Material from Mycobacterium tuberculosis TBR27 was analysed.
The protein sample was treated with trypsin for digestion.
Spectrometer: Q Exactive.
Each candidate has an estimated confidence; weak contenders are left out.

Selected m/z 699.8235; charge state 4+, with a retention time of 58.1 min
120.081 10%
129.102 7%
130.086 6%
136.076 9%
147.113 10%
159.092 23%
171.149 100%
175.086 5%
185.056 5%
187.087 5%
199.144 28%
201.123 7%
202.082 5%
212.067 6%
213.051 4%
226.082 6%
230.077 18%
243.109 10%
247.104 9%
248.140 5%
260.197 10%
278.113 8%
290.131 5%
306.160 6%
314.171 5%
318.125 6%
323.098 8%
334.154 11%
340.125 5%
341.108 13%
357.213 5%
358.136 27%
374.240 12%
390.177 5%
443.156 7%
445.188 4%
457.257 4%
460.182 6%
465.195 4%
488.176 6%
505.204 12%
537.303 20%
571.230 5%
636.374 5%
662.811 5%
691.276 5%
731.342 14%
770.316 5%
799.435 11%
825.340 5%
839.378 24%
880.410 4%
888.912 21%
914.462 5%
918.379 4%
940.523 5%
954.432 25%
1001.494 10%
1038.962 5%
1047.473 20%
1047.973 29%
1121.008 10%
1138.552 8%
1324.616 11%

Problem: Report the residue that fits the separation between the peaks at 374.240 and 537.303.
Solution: Observed difference: 163.063. Matching residue: tyrosine (Y). Residue mass: 163.063.

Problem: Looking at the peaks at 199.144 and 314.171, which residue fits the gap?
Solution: For a gap of 115.027, the match is aspartate (D), with residue mass 115.027.

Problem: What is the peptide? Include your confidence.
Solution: {"VVDNQFWMVSEHGEHSDYVYNIK": "almost certain, 99%"}

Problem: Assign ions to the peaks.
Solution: 120.081 [immonium F], 129.102 [y1-18], 130.086 [y1-17], 136.076 [immonium Y], 147.113 [y1], 159.092 [immonium W], 171.149 [a2], 199.144 [b2], 202.082 [int(DN-28)], 230.077 [int(DN)], 243.109 [int(NQ)], 260.197 [y2], 278.113 [int(YN)], 290.131 [int(WM-28)], 306.160 [int(FW-28)], 314.171 [b3], 318.125 [int(WM)], 334.154 [int(FW)], 340.125 [int(HSD)], 357.213 [y3-17], 358.136 [int(DNQ)], 374.240 [y3], 390.177 [int(NQF)], 465.195 [int(FWM)], 505.204 [int(DNQF)], 537.303 [y4], 636.374 [y5], 662.811 [y11^2], 731.342 [y12^2], 799.435 [y6], 839.378 [y14^2], 888.912 [y15^2], 914.462 [y7], 954.432 [y16^2], 1001.494 [y8], 1038.962 [y17-17^2], 1047.473 [y17^2], 1047.973 [y17^2+i], 1121.008 [y18^2], 1138.552 [y9], 1324.616 [y11]

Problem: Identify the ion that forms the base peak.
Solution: Peak at m/z 171.149, assigned a2: the first 2 residues (VV), charge 1+, minus CO.

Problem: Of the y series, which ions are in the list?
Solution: y1, y2, y3, y4, y5, y6, y7, y8, y9, y11, y12, y14, y15, y16, y17 and y18.

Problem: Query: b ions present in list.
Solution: b2 and b3.

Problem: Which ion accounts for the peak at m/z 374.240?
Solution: The identity of the m/z 374.240 peak is y3: the last 3 residues (NIK), charge 1+.